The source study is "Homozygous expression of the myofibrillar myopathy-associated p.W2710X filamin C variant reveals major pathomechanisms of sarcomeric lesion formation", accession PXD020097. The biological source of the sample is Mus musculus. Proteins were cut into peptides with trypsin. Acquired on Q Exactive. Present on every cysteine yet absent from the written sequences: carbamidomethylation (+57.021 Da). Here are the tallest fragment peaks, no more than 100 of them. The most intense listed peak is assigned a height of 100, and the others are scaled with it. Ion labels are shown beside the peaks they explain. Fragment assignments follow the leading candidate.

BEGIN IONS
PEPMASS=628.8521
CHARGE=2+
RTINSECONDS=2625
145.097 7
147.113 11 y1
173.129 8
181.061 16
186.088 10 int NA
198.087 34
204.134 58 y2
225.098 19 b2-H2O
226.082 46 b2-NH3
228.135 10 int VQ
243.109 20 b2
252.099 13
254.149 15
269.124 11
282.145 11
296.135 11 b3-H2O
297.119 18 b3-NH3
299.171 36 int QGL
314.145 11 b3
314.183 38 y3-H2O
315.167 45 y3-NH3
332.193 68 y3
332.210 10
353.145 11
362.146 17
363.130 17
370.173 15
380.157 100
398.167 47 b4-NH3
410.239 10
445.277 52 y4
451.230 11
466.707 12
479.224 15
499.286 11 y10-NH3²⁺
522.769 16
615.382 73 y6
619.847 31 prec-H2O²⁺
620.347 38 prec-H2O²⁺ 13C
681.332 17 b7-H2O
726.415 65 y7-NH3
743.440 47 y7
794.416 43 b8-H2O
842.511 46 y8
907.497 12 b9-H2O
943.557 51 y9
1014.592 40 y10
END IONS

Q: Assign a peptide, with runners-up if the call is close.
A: QNATVQGLIQGK
ID confidence: 0.99
Other candidates: -

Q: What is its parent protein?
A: Titin (Ttn, A2ASS6), residues 18462 to 18473.

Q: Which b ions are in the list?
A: b2 and b3.

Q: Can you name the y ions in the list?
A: y1, y2, y3, y4, y6, y7, y8, y9 and y10.